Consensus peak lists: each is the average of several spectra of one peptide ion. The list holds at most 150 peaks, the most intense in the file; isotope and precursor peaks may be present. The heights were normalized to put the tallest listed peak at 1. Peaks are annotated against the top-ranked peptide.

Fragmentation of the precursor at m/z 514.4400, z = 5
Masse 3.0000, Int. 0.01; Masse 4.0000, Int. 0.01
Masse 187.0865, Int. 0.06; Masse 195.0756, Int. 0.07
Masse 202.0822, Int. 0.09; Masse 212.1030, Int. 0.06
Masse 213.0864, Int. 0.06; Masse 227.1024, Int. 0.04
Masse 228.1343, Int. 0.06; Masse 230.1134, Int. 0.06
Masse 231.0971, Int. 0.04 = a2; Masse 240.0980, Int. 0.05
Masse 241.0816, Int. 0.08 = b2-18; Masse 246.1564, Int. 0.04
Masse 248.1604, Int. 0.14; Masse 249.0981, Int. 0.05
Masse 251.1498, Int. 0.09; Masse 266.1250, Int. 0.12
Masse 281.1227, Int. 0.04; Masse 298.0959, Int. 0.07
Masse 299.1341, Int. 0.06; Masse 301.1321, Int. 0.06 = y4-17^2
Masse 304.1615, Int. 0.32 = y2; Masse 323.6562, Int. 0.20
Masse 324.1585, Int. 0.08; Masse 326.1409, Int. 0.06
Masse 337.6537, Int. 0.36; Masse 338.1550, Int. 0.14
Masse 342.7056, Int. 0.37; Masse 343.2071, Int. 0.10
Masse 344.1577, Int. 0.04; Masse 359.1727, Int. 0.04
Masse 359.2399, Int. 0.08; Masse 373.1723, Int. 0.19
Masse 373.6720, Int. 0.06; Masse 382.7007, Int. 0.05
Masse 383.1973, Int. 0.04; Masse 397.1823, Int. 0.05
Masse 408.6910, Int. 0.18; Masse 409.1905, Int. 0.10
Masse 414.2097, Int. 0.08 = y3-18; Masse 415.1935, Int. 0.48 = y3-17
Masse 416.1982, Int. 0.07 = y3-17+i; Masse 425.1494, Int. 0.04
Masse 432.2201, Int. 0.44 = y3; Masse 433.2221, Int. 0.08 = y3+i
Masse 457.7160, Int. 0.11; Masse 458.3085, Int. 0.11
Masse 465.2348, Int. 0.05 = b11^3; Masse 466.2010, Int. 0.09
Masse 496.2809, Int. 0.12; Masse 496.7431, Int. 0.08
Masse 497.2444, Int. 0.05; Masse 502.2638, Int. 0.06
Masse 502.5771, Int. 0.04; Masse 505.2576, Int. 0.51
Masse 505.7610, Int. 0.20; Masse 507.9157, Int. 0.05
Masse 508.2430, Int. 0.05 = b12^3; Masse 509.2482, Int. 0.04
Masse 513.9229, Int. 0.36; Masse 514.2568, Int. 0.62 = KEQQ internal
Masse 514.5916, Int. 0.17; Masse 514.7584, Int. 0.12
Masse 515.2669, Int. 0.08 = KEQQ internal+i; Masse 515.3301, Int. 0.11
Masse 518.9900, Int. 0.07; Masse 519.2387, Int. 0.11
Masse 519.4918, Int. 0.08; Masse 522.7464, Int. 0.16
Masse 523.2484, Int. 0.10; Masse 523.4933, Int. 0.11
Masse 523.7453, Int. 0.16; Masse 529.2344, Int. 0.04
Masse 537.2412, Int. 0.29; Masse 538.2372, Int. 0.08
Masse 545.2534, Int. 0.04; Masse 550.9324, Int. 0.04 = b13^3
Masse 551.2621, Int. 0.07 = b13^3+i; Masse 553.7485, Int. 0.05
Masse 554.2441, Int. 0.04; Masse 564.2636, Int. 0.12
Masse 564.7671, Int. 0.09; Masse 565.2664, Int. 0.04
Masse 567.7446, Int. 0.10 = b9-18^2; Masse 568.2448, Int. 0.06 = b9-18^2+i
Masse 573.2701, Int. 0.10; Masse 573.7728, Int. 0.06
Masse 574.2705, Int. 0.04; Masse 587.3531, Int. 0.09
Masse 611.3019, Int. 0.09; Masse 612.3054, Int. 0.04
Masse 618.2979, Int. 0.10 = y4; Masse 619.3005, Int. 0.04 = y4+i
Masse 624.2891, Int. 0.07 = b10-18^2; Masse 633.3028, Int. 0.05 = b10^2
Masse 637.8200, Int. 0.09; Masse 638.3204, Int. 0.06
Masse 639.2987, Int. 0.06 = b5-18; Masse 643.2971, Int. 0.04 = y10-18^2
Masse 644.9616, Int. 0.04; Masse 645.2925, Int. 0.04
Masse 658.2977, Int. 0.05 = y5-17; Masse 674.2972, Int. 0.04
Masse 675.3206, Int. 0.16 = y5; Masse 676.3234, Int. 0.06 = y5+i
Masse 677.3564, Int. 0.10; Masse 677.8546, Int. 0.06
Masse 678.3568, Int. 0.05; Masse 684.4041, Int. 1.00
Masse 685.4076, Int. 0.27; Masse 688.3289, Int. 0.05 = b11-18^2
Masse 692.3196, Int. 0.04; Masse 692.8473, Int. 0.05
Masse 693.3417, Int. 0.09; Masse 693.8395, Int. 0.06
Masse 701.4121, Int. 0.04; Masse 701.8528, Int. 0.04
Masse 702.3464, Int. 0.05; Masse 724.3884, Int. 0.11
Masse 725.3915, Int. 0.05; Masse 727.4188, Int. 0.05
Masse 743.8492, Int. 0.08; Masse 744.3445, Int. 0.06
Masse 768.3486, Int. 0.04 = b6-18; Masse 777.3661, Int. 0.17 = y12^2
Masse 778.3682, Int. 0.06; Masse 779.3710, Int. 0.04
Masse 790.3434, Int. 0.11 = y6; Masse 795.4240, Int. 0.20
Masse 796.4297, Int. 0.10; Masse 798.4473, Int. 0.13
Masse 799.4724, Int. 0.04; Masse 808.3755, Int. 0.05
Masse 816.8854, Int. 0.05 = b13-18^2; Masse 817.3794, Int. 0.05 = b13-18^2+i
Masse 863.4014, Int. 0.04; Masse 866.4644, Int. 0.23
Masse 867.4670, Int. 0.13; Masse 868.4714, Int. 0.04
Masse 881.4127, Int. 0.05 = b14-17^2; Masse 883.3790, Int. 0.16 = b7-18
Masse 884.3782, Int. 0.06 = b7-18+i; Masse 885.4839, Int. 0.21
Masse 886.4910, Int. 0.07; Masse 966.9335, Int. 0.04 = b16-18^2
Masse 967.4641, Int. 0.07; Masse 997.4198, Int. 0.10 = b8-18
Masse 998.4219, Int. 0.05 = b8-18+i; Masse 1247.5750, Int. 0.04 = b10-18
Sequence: EELEREN(+0.98)NHLKEQQN(+0.98)GWQER, leaning; EELERENN(+0.98)HLKEQQN(+0.98)GWQER, doubtful
The site of the modification is ambiguous.
Organism: Escherichia coli

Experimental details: Sample origin: Escherichia coli. The spectra were recorded with HCD fragmentation.